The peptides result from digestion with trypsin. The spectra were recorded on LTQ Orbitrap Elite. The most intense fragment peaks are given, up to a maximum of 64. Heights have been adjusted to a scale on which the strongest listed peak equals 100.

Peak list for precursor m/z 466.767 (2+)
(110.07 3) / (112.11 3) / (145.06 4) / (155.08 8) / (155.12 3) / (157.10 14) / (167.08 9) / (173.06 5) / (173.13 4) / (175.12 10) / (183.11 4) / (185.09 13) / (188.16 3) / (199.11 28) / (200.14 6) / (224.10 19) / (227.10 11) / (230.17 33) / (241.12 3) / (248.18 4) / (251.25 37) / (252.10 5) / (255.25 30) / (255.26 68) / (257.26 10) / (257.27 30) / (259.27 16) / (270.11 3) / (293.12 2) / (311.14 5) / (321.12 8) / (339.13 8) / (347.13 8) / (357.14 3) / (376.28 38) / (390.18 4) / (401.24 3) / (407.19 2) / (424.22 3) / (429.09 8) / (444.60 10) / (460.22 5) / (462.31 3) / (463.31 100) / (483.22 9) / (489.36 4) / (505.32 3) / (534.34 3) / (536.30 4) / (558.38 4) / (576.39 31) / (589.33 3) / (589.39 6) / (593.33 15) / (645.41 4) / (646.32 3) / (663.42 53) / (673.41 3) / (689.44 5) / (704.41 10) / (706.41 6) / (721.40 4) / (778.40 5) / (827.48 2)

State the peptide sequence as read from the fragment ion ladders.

The precursor, m/z 466.767 with charge state 2+, has neutral mass 931.519 Da.

Beginning at water plus a proton (19.018), read the y ions from the C-terminus:
y1 376.28: +357.26 = K(+229.16)
y2 463.31: +87.03 = S
y3 576.39: +113.08 = L/I
y4 663.42: +87.03 = S
From the end of the y ladder to the whole peptide (MH+): 269.11 = a gap, left open

The b-ion series, read from the N-terminus, with a start of 1.007 (one proton):
b2 173.06: +172.05 = possibly D + G
b3 270.11: +97.05 = P
b4 357.14: +87.03 = S
Subtracting water and the last b ion from MH+: 557.38 = a gap, left open

Together the steps give {172.05}PSLSK(tmt), with each open stretch written as its mass. Leu and Ile weigh the same, so both are written L.

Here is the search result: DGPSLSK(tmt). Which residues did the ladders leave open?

172.05 = DG (calculated 172.048)
Its calculated mass is 931.518 Da, and the precursor gives 931.519.

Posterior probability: 0.95
Matched peaks:
463.31  y2
663.42  y4
376.28  y1
230.17  whole tag
576.39  y3
339.13  b4-H2O
252.10  b3-H2O
173.06  b2
645.41  y4-H2O
145.06  a2
558.38  y3-H2O
357.14  b4
270.11  b3